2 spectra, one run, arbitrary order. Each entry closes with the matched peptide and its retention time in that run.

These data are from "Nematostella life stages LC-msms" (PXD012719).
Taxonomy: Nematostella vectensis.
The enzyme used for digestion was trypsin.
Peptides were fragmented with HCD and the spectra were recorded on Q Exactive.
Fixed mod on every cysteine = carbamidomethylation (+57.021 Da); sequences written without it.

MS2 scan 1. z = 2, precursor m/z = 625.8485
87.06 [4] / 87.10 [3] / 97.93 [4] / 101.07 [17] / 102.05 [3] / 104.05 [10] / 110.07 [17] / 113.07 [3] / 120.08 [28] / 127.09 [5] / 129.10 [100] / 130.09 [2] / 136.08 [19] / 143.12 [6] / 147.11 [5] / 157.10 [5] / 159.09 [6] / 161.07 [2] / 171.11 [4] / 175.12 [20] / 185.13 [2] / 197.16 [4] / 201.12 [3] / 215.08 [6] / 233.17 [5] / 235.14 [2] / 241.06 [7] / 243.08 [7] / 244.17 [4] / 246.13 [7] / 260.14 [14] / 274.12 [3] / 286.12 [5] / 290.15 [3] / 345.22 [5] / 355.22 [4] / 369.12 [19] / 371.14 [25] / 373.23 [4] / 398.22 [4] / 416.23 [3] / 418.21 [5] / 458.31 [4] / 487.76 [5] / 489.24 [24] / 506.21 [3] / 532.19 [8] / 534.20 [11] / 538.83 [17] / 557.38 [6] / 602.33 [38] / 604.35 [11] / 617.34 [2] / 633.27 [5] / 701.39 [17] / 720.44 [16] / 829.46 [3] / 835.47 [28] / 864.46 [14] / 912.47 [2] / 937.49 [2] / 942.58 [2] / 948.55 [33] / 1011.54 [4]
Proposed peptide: (+43.01)-MKLDYVLGLR
Assignment confidence: 85%
Alternatives: n/a
Fragment matches: 948.55 (y8) | 835.47 (y7) | 175.12 (y1) | 136.08 (imm(Y)) | 538.83 (y9²⁺) | 720.44 (y6) | 104.05 (imm(M)) | 557.38 (y5) | 345.22 (y3) | 286.12 (b2-NH3) | 458.31 (y4) | 398.22 (b3-H2O) | 416.23 (b3) | 617.34 (precursor-NH3²⁺)
Retention time: 114.2 min

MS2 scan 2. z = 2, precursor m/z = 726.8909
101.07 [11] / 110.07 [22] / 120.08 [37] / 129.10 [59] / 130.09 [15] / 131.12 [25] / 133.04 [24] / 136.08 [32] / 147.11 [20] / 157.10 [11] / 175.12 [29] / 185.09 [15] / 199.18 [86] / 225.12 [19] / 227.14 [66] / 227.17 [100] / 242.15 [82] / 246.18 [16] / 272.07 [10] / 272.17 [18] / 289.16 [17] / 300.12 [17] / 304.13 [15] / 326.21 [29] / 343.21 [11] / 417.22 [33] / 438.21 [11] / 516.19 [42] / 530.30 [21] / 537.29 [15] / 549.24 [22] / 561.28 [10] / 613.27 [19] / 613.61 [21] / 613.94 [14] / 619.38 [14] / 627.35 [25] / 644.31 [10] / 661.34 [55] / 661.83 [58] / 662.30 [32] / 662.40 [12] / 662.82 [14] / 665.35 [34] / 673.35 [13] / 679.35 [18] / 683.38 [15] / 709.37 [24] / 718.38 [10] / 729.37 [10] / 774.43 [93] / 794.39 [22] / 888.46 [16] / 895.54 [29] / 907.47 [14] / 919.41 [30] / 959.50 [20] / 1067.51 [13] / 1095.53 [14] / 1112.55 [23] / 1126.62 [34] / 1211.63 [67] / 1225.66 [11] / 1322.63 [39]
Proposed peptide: IQVH(+15.99)ANPFLQNR
Assignment confidence: 90%
Alternatives: n/a
Fragment matches: 774.43 (y6) | 242.15 (b2) | 1211.63 (y10) | 661.34 (b6-H2O) | 120.08 (imm(F)) | 417.22 (y3) | 175.12 (y1) | 1112.55 (y9) | 110.07 (imm(H)) | 530.30 (y4) | 959.50 (y8) | 225.12 (b2-NH3) | 679.35 (b6) | 289.16 (y2) | 1095.53 (y9-NH3) | 101.07 (imm(Q)) | 438.21 (VH(+15.99)AN internal) | 718.38 (precursor-NH3²⁺)
Retention time: 80.7 min